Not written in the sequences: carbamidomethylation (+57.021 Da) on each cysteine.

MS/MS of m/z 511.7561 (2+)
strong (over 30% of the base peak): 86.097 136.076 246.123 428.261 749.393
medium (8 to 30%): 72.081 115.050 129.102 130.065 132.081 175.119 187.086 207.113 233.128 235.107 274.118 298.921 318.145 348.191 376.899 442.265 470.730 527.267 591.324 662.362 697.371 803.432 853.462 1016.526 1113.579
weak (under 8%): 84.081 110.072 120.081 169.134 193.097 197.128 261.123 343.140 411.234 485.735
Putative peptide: SWSAYPVGR - 0.99
Mods: none | Mass error: -0.5 ppm | Intensity explained: 56% | Cleavages seen: 5 of 8 | Taxon: Nitrososphaera viennensis | Measured neutral mass: 1021.498 Da
Ion assignments: y7 (749.393), Imm-Y (136.076), a2 (246.123), y4 (428.261), b2 (274.118), AY-CO internal (207.113), AY internal (235.107), y5 (591.324), y6 (662.362), YP-CO internal (233.128), Imm-V (72.081), y1 (175.119), y4-NH3 (411.234), b3-H2O (343.140), PV-CO internal (169.134), YP internal (261.123), PV internal (197.128)

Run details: Sample source (organism): Nitrososphaera viennensis EN76. Recorded for this sample: strain: EN76; material: membrane fraction; medium: freshwater medium with ammonium chloride and pyruvate; setting: continuous bioreactor culture; extract: n-dodecyl-beta-D-maltoside solubilised membrane proteins, gel bands. Digestion was done with trypsin. MS instrument: Q Exactive HF. The software merged each recognised isotope cluster into one peak at charge 1.